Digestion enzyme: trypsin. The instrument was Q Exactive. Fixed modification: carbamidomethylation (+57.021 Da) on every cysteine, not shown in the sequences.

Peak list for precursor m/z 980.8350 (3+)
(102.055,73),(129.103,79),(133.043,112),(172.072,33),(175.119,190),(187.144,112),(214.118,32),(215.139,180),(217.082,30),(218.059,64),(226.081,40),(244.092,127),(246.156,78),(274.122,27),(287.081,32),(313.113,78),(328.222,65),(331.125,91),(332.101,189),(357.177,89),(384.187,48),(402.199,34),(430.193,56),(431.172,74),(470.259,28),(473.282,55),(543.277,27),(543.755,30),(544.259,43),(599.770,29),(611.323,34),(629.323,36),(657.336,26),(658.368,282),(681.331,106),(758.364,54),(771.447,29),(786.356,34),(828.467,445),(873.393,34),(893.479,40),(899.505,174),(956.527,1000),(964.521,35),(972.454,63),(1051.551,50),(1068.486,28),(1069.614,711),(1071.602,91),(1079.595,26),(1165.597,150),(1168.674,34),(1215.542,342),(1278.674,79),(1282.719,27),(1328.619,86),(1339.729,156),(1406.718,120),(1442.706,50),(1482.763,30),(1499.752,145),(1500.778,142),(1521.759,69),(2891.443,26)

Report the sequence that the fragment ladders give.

The 3+ precursor ion, m/z 980.8350, has neutral mass 2939.483 Da.

Start at 19.018 (water plus a proton) and follow the y series from the C-terminus:
y1 175.119: +156.101 = R
y2 246.156: +71.037 = A
y4 473.282: +227.126 = a gap consistent with A + R, or L/I + N, or Q + V
y6 658.368: +185.086 = a gap consistent with A + N, or G + Q
y7 771.447: +113.079 = L/I
y8 828.467: +57.020 = G
y9 899.505: +71.038 = A
y10 956.527: +57.022 = G
y11 1069.614: +113.087 = L/I
y12 1168.674: +99.060 = V
y13 1282.719: +114.045 = N
y14 1339.729: +57.010 = G
y15 1499.752: +160.023 = C(+57.02)
Remainder from the last y ion to MH+: 1440.74 = a gap, not read here

b ions, from the N-terminus, starting at a proton (1.007):
b2 217.082: +216.075 = a gap consistent with D + T, or E + S
b3 331.125: +114.043 = N
b4 430.193: +99.068 = V
b6 629.323: +199.130 = a gap consistent with A + K
b7 758.364: +129.041 = E
b8 873.393: +115.029 = D
b9 972.454: +99.061 = V
b11 1215.542: +243.088 = a gap consistent with D + Q, or E + N, or G + W
b12 1328.619: +113.077 = L/I

Between the cleavages of b 1328.619 and y 1499.752, by the precursor mass: 113.13 = L/I

Result: [gap 216.075]NV[gap 199.130]EDV[gap 243.088]LLCGNVLGAGL[gap 185.086][gap 227.126]AR, incomplete where a mass is shown. Read L as L or I.

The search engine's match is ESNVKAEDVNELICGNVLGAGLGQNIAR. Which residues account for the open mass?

ES accounts for the 216.075 gap (calc. 216.075).
KA accounts for the 199.130 gap (calc. 199.132).
NE accounts for the 243.088 gap (calc. 243.086).
GQ accounts for the 185.086 gap (calc. 185.080).
NI accounts for the 227.126 gap (calc. 227.127).
Total: 2939.477 Da calculated, 2939.483 Da from the precursor.

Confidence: 0.99
Identified fragments:
y10+ 956.527
y11+ 1069.614
y8+ 828.467
b11+ 1215.542
y6+ 658.368
y1+ 175.119
int CGN 332.101
y9+ 899.505
y14+ 1339.729
y15+ 1499.752
int NE 244.092
immonium C(cam) 133.043
b3+ 331.125
int NEL 357.177
b12+ 1328.619
y2+ 246.156
b3-H2O+ 313.113
int CGNV 431.172
a1+ 102.055
int CG 218.059
b9+ 972.454
b4+ 430.193
y4+ 473.282
b7+ 758.364
int NE-H2O 226.081
b6+ 629.323
b8+ 873.393
a4+ 402.199
y12+ 1168.674
int GN 172.072
int NV 214.118
y15-NH3+ 1482.763
b2+ 217.082
b10++ 543.755
b11-NH3++ 599.770
y7+ 771.447
y10-NH3++ 470.259
b10-H2O+ 1068.486
int IC 274.122
y13+ 1282.719
Likely also present: TIIIDGALNSAIVGQSAYR, charge 2, m/z 981.54; its peaks: b2+ 215.139, b3+ 328.222, y6+ 681.331, y8+ 893.479, y9+ 964.521, y10+ 1051.551, y11+ 1165.597, y12+ 1278.674, y15+ 1521.759